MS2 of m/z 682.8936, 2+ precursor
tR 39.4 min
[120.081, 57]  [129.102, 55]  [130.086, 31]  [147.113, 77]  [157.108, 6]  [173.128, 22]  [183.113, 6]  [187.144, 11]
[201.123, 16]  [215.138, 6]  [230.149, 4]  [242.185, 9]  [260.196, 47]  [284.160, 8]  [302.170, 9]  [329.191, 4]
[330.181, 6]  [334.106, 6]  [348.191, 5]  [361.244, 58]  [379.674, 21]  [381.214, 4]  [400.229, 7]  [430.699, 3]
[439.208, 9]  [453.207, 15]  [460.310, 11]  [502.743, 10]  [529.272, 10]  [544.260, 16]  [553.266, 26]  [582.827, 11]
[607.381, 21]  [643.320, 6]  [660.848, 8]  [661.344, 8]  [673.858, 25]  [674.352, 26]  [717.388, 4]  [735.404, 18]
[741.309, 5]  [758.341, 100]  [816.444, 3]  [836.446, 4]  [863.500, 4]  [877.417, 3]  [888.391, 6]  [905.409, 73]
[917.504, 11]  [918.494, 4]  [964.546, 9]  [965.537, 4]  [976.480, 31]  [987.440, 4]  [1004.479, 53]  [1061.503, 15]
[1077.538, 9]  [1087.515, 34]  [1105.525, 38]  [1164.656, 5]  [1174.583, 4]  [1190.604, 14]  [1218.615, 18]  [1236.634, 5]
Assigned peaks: 147.113 y1 +K; 381.214 y3 +SF; 735.404 y7; 863.500 y8 +K; 964.546 y9 +T; 1164.656 y11 +TV; 582.827 y11++; 201.123 b2 +TV; 302.170 b3 +T; 129.102 y1-H2O; 130.086 y1-NH3; 717.388 y7-H2O; 183.113 b2-H2O; 284.160 b3-H2O; 173.128 a2; 120.081 immonium F
Leading candidate: TVTVTKPTGVSFK
Estimated probability: 0.99
Chemical formula: C62H105N15O19
Calculated monoisotopic mass: 1363.7711 Da
Precursor error: +1.1 ppm
Explained intensity: 29%
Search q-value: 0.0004
From protein: CCR4-NOT transcription complex subunit 1 (Cnot1, Q6ZQ08)
Protein positions: 1050-1062
Species: Mus musculus
Observed mass: 1363.773 Da
Residues whose order the peaks leave open: T1-V2, P7-V10, S11-F12
Probably mixed in: RTAAENDFVTLK/2 at m/z 682.86, with 260.196 y2; 329.191 b3; 361.244 y3; 400.229 b4; 460.310 y4; 529.272 b5; 607.381 y5; 758.341 b7; 836.446 y7; 905.409 b8; 1004.479 b9; 1105.525 b10; 1218.615 b11

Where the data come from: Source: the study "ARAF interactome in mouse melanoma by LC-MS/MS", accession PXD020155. Sample from Mus musculus. Experimental condition: strain: NRAS-mutated mouse melanoma cells; material: cultured melanoma cells; medium: HAM F-12 with 10% fetal bovine serum; extract: anti-ARAF immunoprecipitation, on-bead tryptic digest. Peptides were generated by digestion with trypsin. Mass spectrometer: Q Exactive HF-X. Fragmentation method: HCD.